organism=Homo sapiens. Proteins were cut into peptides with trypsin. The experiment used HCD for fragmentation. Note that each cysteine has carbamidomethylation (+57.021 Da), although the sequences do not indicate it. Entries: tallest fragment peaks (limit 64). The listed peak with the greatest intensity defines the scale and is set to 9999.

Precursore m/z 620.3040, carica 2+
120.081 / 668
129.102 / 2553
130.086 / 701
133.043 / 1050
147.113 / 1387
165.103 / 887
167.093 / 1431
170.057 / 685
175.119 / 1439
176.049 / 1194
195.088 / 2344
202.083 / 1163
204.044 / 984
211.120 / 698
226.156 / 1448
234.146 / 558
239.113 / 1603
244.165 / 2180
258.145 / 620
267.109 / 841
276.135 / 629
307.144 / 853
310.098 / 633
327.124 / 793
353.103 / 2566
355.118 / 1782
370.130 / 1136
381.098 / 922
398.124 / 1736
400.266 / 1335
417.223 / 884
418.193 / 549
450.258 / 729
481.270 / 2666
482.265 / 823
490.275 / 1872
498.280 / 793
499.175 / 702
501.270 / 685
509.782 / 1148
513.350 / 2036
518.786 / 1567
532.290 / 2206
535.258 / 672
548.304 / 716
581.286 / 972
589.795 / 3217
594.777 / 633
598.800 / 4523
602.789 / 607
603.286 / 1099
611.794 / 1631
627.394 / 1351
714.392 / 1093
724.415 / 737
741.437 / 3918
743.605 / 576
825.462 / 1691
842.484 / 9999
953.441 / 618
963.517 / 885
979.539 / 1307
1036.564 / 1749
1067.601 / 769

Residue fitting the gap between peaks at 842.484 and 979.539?
The residue mass of histidine (H) is 137.059, which matches the gap of 137.055.

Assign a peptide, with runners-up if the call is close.
[+43.0058]-CGHTNNLRPK - 0.99

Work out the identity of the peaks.
147.113 [y1+ +K], 244.165 [y2+ +P], 400.266 [y3+ +R], 513.350 [y4+ +L], 627.394 [y5+ +N], 741.437 [y6+ +N], 842.484 [y7+ +T], 979.539 [y8+ +H], 490.275 [y8++], 1036.564 [y9+ +G], 518.786 [y9++], 204.044 [b1+ +[+43.0058]-C], 398.124 [b3+ +GH], 499.175 [b4+ +T], 129.102 [y1-H2O+], 130.086 [y1-NH3+], 226.156 [y2-H2O+], 724.415 [y6-NH3+], 825.462 [y7-NH3+], 481.270 [y8-H2O++], 509.782 [y9-H2O++], 176.049 [a1+], 370.130 [a3+], 611.794 [prec-NH3++], 167.093 [internal GH-CO], 195.088 [internal GH], 211.120 [internal HT-CO], 239.113 [internal HT], 498.280 [internal NNLR], 133.043 [imm. C(cam)]

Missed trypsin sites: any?
Missed cleavages: none.

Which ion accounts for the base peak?
m/z 842.484 represents y7+, namely the last 7 residues (TNNLRPK), charge 1+.